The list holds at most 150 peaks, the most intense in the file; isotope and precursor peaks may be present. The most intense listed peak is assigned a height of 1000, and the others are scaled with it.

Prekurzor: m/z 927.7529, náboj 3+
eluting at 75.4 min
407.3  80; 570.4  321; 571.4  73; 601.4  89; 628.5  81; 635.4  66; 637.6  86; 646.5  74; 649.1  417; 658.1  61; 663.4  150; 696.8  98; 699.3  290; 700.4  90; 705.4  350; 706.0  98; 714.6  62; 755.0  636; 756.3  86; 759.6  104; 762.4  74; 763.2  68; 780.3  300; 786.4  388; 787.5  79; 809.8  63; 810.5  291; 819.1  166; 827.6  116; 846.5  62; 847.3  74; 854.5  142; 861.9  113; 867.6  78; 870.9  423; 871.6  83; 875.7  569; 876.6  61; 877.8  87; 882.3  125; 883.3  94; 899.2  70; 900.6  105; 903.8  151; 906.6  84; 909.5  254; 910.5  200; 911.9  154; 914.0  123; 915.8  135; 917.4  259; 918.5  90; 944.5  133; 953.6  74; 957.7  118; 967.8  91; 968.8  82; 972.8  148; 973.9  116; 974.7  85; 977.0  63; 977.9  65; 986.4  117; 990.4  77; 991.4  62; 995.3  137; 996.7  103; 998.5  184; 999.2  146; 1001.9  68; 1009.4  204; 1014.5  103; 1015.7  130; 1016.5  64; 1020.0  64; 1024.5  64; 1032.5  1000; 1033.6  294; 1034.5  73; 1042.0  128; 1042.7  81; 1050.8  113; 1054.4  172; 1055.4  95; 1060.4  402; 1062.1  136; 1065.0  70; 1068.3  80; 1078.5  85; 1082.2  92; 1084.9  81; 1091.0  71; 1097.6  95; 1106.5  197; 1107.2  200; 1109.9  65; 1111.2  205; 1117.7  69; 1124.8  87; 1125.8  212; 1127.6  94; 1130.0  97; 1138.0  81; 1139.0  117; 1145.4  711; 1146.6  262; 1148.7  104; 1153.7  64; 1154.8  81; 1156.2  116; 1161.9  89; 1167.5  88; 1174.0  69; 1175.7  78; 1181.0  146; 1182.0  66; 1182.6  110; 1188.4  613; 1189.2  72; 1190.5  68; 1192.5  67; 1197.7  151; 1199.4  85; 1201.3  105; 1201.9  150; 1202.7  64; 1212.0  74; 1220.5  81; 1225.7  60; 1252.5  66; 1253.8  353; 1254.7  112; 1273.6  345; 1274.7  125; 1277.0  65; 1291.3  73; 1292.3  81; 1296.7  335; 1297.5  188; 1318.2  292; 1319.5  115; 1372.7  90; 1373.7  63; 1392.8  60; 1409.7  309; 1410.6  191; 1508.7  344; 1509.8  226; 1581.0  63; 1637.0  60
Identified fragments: 407.3 y3, 570.4 y4, 571.4 y4 iso1, 649.1 b12^2, 663.4 b6, 699.3 y5, 700.4 y5 iso1, 705.4 b13^2, 755.0 b14^2, 786.4 y6, 787.5 y6 iso1, 810.5 b7, 819.1 b15^2, 867.6 b8, 875.7 b16^2, 900.6 y15^2, 917.4 y7, 918.5 y7 iso1, 986.4 y17^2, 998.5 b18^2, 1032.5 y8, 1033.6 y8 iso1, 1042.0 b19^2, 1060.4 y18^2, 1106.5 b20^2, 1125.8 y19^2, 1145.4 y9, 1146.6 y9 iso1, 1188.4 b21^2, 1225.7 b11, 1253.8 b22^2, 1273.6 y10, 1274.7 y10 iso1, 1296.7 b12, 1297.5 b12 iso1, 1318.2 b23^2, 1372.7 y11, 1373.7 y11 iso1, 1409.7 b13, 1410.6 b13 iso1, 1508.7 b14, 1509.8 b14 iso1
Candidate: ALAEFMFGDENALVQLDMSEYMEK [99%]
Mods: none
Elemental formula: C122H185N27O41S3
Calculated monoisotopic mass: 2780.2383 Da
Precursor error: -0.5 ppm
Explained intensity: 51%
Precursor neutral mass: 2780.237 Da

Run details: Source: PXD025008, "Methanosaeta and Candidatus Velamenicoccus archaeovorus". Metaproteomics of a methanogenic limonene-degrading enrichment culture containing Methanosaeta and the Omnitrophica (OP3) epibiont Candidatus Velamenicoccus archaeovorus, to study its predatory metabolism. Two replicate cultures were split by differential centrifugation into three cell fractions (10kS cells, 100S aggregates, 100S cells), each separated by SDS-PAGE into 10 gel slices. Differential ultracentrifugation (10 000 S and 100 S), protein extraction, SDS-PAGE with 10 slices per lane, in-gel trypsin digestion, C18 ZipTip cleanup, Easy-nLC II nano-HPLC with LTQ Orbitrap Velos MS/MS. The digest was prepared with trypsin. Mass spectrometer LTQ Orbitrap Velos, fragmentation CID. Expect fragment mass errors of up to 0.5 m/z.